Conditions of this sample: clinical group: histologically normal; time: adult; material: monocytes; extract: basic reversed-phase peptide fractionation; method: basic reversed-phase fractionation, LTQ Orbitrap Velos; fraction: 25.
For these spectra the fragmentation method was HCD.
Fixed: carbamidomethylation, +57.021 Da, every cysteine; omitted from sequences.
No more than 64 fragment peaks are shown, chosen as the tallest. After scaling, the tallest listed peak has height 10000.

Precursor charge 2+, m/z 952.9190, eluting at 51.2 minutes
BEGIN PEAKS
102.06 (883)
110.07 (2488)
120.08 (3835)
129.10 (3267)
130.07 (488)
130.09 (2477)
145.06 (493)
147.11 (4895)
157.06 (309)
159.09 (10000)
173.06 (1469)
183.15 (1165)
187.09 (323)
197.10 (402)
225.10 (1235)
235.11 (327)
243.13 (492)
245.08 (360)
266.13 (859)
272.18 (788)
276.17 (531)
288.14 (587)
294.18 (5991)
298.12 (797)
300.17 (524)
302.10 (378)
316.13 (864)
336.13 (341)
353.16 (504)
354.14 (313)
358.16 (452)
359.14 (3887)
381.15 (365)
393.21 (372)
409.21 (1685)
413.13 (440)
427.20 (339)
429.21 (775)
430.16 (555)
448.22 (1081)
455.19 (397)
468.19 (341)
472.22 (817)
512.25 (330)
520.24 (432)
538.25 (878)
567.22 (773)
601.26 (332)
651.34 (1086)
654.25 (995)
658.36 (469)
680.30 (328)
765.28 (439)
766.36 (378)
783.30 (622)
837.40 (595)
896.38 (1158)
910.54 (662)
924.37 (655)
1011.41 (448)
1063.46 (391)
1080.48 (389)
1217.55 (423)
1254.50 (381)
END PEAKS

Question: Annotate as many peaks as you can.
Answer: 147.11 [y(1)], 294.18 [y(2)], 409.21 [y(3)], 538.25 [y(4)], 651.34 [y(5)], 766.36 [y(6)], 837.40 [y(7)], 1080.48 [y(9)], 1217.55 [y(10)], 173.06 [b(1)], 359.14 [b(2)], 472.22 [b(3)], 601.26 [b(4)], 1254.50 [b(10)], 129.10 [y(1)-H2O], 130.09 [y(1)-NH3], 276.17 [y(2)-H2O], 520.24 [y(4)-H2O], 1063.46 [y(9)-NH3], 145.06 [a(1)], 197.10 [internal SH-CO], 225.10 [internal SH], 243.13 [internal LE], 245.08 [internal ED], 266.13 [internal HQ], 272.18 [internal WL-CO], 300.17 [internal WL], 302.10 [internal DAD], 336.13 [internal ESH-H2O], 353.16 [internal SHQ], 354.14 [internal ESH], 358.16 [internal DIE], 381.15 [internal HQD], 429.21 [internal WLE], 430.16 [internal QDAD], 468.19 [internal SHQD], 102.06 [Imm-E], 110.07 [Imm-H], 120.08 [Imm-F], 159.09 [Imm-W]

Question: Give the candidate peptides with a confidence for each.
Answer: [Carbamyl]-EWLESHQDADIEDFK
Reliability: secure
Also possible: none

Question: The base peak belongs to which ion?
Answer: m/z 159.09, ion Imm-W, the immonium ion of tryptophan.

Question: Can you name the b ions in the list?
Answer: b1, b2, b3, b4 and b10.

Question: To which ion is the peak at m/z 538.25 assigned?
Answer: Assignment for m/z 538.25: y(4), i.e. the last 4 residues (EDFK), charge 1+.

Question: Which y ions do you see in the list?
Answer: y1, y2, y3, y4, y5, y6, y7, y9 and y10.